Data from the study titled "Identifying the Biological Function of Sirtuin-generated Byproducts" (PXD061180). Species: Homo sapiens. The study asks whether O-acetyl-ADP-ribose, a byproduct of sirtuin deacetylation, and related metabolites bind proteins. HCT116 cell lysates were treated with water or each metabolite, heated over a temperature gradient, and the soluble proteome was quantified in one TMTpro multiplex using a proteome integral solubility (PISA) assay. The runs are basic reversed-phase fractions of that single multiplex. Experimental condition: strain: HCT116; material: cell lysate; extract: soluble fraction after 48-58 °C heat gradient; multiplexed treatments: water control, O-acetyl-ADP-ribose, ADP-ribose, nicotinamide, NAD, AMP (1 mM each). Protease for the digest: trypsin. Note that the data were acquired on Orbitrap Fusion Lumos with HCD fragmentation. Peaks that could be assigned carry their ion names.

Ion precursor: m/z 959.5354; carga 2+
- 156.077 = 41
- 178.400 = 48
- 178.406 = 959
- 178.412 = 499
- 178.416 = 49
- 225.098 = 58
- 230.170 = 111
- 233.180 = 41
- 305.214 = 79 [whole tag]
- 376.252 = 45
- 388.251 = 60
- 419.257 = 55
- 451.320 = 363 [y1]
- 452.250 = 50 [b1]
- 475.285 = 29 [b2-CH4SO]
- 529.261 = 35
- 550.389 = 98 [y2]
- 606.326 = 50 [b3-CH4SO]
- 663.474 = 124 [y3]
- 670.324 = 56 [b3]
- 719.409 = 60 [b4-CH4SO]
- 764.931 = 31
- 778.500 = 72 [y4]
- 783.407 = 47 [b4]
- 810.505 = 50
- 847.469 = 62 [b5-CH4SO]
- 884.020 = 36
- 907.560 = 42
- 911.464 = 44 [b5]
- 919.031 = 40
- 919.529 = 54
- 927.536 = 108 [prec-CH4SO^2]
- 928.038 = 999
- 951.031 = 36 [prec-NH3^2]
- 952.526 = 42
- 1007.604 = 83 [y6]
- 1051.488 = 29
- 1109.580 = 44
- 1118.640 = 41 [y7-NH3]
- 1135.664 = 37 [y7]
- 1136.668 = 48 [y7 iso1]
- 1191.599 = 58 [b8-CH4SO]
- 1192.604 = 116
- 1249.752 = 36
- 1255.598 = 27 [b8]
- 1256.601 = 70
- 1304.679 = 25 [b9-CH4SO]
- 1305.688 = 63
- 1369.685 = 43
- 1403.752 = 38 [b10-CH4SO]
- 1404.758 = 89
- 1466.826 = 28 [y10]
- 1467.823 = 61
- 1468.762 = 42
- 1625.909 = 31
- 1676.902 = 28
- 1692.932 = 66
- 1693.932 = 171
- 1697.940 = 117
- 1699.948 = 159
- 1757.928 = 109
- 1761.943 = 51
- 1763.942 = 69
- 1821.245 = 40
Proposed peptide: [TMTpro]-M[Oxidation]SMLQTQDLVK[TMTpro]
ID confidence: 0.99
Runners-up: none close
PTMs: a TMTpro tag on the N-terminus, oxidation on M1 and a TMTpro tag on K11; Molecular formula: C70[13C]14H146N16[15N]4O25S2; Mass error: +0.1 ppm; Explained intensity: 26%; Cleavages seen: 8 of 10; From protein: Delta(3,5)-Delta(2,4)-dienoyl-CoA isomerase, mitochondrial (ECH1, Q13011); Location: 299-309